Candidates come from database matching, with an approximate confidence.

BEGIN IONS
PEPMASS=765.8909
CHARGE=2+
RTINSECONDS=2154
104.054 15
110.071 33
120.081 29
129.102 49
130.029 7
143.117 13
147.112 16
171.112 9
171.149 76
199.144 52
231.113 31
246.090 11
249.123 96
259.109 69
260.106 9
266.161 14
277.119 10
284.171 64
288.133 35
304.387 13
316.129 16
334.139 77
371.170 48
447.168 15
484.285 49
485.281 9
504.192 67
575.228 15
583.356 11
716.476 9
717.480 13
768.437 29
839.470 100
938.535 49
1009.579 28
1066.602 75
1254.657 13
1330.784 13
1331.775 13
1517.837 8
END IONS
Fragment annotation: 147.112 is y(1) | 284.171 is y(2) | 484.285 is y(4) | 583.356 is y(5) | 768.437 is y(7) | 839.470 is y(8) | 938.535 is y(9) | 1009.579 is y(10) | 1066.602 is y(11) | 1254.657 is y(13) | 277.119 is b(2) | 334.139 is b(3) | 129.102 is y(1)-H2O | 266.161 is y(2)-H2O | 259.109 is b(2)-H2O | 316.129 is b(3)-H2O | 447.168 is b(4)-H2O | 504.192 is b(5)-H2O | 575.228 is b(6)-H2O | 249.123 is a(2) | 143.117 is int(AV-CO) | 171.112 is int(AV) | 246.090 is int(GMG) | 260.106 is int(MGA) | 104.054 is imm M | 110.071 is imm H | 120.081 is imm F
ID: EFGMGAVANAVSLHK (prob. 99%)
PTMs: none; Formula: C67H107N19O20S; Matched intensity: 75%; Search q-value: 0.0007; Source protein: Transketolase-like pyrimidine-binding domain-containing protein (PCOR1329_LOCUS49995, A0ABN9UPY4); Position in protein: 434-448; Observed mass: 1529.767 Da; Order not fixed by the main ion series: E1-F2, N9-A10, S12-L13

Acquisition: Species: Prorocentrum donghaiense. Digestion protease: trypsin. Instrument used: Q Exactive HF. Fragmentation used: HCD.